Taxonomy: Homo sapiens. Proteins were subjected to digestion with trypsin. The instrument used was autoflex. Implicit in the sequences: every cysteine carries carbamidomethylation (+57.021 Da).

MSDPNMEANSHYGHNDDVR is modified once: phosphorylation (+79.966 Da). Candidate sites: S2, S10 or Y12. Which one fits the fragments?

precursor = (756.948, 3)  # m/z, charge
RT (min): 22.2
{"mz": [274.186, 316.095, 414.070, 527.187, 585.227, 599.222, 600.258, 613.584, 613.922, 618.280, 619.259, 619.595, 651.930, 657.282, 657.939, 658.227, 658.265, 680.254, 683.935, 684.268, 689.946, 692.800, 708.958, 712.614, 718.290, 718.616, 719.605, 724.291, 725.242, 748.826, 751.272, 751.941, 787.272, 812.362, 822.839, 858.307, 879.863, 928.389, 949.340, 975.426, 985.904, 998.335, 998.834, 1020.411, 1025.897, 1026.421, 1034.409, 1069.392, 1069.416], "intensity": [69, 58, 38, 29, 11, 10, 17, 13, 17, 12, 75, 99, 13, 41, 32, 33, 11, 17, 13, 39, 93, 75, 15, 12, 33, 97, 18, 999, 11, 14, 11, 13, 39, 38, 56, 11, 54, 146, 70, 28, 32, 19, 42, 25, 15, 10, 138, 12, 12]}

ion(s): y12(2+) at 692.800, y14(2+) at 822.839 and y16(2+) at 928.389 | fits: S2 | does not fit: S10. With the modification on S2 there is a fit to y12(2+) at 692.800, y14(2+) at 822.839 and y16(2+) at 928.389; with it on Y12 there is not. The modification is assigned to S2: MS(ph)DPNMEANSHYGHNDDVR.

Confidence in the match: high, 99%
Identified fragments:
- y2, 274.186
- b3-98, 316.095
- b3, 414.070
- b5-98, 527.187
- y10(2+), 600.258
- y5, 618.280
- y16(3+), 619.259
- y16(3+) 13C, 619.595
- y11(2+), 657.282
- b6-98, 658.227
- b12-98(2+), 680.254
- y12(2+), 692.800
- precursor-98(3+), 724.291
- precursor-17(3+), 751.272
- b7-98, 787.272
- y7, 812.362
- y14(2+), 822.839
- b8-98, 858.307
- y15(2+), 879.863
- y16(2+), 928.389
- b17-98(2+), 949.340
- y8, 975.426
- y17(2+), 985.904
- b17(2+), 998.335
- b17(2+) 13C, 998.834
- y18-98(2+), 1020.411
- y18(2+), 1069.416